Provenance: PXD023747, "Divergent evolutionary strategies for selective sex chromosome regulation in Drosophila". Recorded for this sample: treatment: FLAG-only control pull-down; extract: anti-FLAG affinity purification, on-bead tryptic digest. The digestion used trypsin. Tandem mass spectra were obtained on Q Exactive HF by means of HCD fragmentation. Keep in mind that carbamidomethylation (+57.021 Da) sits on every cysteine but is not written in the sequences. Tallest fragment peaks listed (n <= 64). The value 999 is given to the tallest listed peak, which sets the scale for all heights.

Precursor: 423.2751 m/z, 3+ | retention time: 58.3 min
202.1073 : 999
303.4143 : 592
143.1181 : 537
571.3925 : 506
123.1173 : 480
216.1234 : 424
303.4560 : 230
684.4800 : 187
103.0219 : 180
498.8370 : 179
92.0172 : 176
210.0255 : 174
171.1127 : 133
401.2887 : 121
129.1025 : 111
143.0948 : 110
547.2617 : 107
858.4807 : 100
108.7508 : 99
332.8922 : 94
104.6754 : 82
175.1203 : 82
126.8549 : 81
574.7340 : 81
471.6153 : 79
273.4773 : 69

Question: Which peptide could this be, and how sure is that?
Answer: GLTPSKIGIILR, firm, 99%

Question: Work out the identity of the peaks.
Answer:
* 143.1181 = a2
* 171.1127 = b2
* 175.1203 = y1
* 332.8922 = y9^3
* 401.2887 = y3
* 498.8370 = y9^2
* 571.3925 = y5
* 684.4800 = y6